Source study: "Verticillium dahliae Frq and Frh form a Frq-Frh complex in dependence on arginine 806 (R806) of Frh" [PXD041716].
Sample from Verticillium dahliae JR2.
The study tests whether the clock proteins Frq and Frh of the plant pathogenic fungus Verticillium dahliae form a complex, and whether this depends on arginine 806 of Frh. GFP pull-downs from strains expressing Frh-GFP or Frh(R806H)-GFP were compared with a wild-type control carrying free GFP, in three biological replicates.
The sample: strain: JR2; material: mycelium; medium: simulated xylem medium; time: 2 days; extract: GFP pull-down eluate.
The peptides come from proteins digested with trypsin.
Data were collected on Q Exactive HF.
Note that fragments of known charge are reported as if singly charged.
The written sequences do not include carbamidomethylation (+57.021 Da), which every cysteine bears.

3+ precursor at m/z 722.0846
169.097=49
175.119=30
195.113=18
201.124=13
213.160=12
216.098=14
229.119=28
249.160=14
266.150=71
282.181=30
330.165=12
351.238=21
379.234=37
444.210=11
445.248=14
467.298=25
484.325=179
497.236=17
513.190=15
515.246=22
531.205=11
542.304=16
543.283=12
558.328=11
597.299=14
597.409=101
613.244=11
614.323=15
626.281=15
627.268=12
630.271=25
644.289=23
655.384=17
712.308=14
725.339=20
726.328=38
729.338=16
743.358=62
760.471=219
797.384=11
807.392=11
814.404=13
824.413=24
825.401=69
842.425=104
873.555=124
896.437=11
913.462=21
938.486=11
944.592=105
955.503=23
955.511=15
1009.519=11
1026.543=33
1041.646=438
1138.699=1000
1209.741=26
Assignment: LDANTEVVIAPPALYLPLVR (0.99)
Modifications: none
Theoretical neutral mass: 2163.2303 Da
Backbone bonds with an ion: 14 of 19
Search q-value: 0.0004
Protein: Triosephosphate isomerase (BJF96_g1677, A0A2J8EY50)
Neutral mass: 2163.232 Da
Marked peaks:
1138.699 → y10
1041.646 → y9
760.471 → y6
484.325 → y4
873.555 → y7
944.592 → y8
842.425 → b8
597.409 → y5
266.150 → int(APP)
825.401 → b8-NH3
743.358 → b7
169.097 → int(AP)
726.328 → b7-NH3
379.234 → int(IAPP)
1026.543 → b10
175.119 → y1
282.181 → int(IAP)
229.119 → b2
1209.741 → y11
467.298 → y4-NH3
824.413 → b8-H2O
644.289 → b6
515.246 → b5
195.113 → int(PP)
655.384 → int(PPALYL)
497.236 → b5-H2O
955.511 → b9
626.281 → b6-H2O
216.098 → int(NT)
445.248 → int(PALY)
201.124 → a2
330.165 → int(TEV)
627.268 → b6-NH3
213.160 → int(VI)
938.486 → b9-NH3
1009.519 → b10-NH3
444.210 → int(NTEV)
558.328 → int(PALYL)